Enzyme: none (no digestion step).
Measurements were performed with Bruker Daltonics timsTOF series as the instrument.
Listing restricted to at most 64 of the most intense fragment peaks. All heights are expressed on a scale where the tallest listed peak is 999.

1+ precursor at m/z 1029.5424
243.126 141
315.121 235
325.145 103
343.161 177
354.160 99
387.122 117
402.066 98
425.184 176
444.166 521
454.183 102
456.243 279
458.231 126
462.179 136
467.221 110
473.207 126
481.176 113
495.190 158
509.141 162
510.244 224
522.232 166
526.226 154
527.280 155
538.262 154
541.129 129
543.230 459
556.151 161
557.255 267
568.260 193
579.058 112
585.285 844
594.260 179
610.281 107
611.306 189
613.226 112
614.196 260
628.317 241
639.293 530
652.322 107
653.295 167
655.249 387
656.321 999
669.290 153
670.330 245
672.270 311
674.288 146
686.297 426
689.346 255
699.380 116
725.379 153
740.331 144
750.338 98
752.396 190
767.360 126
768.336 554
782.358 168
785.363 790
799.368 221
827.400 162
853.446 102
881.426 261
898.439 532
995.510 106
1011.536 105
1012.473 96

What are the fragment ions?
456.243 b4, 585.285 b5 +E, 656.321 b6 +A, 785.363 b7 +E, 898.439 b8 +L, 670.330 y6-H2O, 568.260 b5-NH3, 639.293 b6-NH3, 767.360 b7-H2O, 768.336 b7-NH3, 881.426 b8-NH3, 628.317 a6, 1011.536 precursor-H2O, 325.145 int. EVN-H2O, 343.161 int. EVN, 444.166 int. NEAE

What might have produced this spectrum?
- LEVNEAELL 99%